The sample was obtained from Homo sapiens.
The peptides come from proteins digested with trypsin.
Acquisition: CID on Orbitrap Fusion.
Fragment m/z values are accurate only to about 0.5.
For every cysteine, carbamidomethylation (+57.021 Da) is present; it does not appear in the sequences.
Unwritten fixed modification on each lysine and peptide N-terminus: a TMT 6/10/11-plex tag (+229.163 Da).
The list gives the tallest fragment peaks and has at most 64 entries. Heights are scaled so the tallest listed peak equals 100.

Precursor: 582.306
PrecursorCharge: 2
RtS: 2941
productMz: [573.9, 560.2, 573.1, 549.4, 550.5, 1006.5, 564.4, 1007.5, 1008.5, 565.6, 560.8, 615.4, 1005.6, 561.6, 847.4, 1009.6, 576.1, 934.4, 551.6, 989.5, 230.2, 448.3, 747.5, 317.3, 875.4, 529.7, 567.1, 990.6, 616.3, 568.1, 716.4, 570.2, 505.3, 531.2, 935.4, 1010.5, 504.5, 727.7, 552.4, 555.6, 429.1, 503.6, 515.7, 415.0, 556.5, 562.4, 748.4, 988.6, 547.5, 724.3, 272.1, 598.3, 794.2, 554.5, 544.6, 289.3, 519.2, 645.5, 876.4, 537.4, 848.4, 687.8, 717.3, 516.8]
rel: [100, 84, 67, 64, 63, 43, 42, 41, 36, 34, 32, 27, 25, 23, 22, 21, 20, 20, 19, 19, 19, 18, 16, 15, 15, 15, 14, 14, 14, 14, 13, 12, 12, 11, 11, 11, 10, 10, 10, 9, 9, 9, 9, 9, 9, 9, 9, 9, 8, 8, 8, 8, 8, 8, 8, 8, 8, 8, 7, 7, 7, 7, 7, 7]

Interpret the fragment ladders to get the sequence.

Since the precursor at m/z 582.306 has charge 2+, its neutral mass is 1162.597 Da.

y ions in order from the C-terminus, measured from water plus a proton (19.018):
y 615.4: +596.4 = a stretch that the mass alone does not identify
y 716.4: +101.0 = T
y 847.4: +131.0 = M
Subtract the last y ion from the whole peptide (MH+): 316.2 = S with the terminal +229.16

From a start of one proton (1.007), the b ions read from the N-terminal end:
b1 317.3: +316.3 = S with the terminal +229.16
b2 448.3: +131.0 = M
b3 549.4: +101.1 = T
b5 747.5: +198.1 = a gap that may be P + T, or V + V (this step gives no order)
b6 875.4: +127.9 = Q
b7 989.5: +114.1 = N
Remaining mass between the last b ion and MH+ - H2O: 156.1 = R

Together the steps give SMT[198.1 Da]QNR, with each open stretch written as its mass.

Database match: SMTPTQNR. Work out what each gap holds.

PT accounts for the 198.1 gap (calc. 198.100).
The whole peptide comes to 1162.597 Da, against 1162.597 measured.

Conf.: confident, 99%
Assignments: 317.3 (b1), 448.3 (b2), 531.2 (b3-H2O), 549.4 (b3), 573.1 (prec-H2O²⁺), 598.3 (y5-NH3), 615.4 (y5), 616.3 (y5 isotope), 716.4 (y6), 717.3 (y6 isotope), 747.5 (b5), 748.4 (b5 isotope), 847.4 (y7), 848.4 (y7 isotope), 875.4 (b6), 876.4 (b6 isotope), 989.5 (b7), 990.6 (b7 isotope)